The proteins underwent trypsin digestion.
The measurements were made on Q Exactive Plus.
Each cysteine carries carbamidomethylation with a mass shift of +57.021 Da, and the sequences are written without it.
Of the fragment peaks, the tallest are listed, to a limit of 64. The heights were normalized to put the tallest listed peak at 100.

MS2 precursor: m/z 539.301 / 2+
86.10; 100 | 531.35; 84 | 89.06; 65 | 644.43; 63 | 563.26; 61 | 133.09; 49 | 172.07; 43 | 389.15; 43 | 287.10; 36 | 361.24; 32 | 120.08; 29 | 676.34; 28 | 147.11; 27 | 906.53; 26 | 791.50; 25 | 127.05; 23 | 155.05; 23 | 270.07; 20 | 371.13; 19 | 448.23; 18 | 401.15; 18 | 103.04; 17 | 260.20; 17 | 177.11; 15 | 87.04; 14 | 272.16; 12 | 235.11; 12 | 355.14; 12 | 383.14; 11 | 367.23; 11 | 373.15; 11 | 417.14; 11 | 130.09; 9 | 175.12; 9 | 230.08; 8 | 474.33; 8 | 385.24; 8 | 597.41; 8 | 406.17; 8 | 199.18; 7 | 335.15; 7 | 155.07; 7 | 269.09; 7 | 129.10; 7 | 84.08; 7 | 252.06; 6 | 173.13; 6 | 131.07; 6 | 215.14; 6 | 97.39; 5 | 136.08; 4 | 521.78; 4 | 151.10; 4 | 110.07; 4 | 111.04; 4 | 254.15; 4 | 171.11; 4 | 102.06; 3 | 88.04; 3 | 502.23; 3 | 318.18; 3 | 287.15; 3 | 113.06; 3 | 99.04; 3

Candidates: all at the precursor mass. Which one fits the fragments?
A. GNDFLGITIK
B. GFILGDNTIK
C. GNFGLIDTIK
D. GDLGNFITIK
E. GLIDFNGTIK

A fits best.

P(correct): 99%
Fragment annotation: y1 +K = 147.11 | y2 +I = 260.20 | y3 +T = 361.24 | y4 +I = 474.33 | y5 +G = 531.35 | y6 +L = 644.43 | y7 +F = 791.50 | y8 +D = 906.53 | b2 +GN = 172.07 | b3 +D = 287.10 | y1-18 = 129.10 | y1-17 = 130.09 | b2-17 = 155.05 | b3-18 = 269.09 | b3-17 = 270.07 | b4-17 = 417.14 | int(LG) = 171.11 | int(IT) = 215.14 | int(ND) = 230.08 | int(GIT-18) = 254.15 | int(GIT) = 272.16 | int(FLG) = 318.18 | int(LGIT) = 385.24 | immonium K-17 = 84.08 | immonium L/I = 86.10 | immonium D = 88.04 | immonium F = 120.08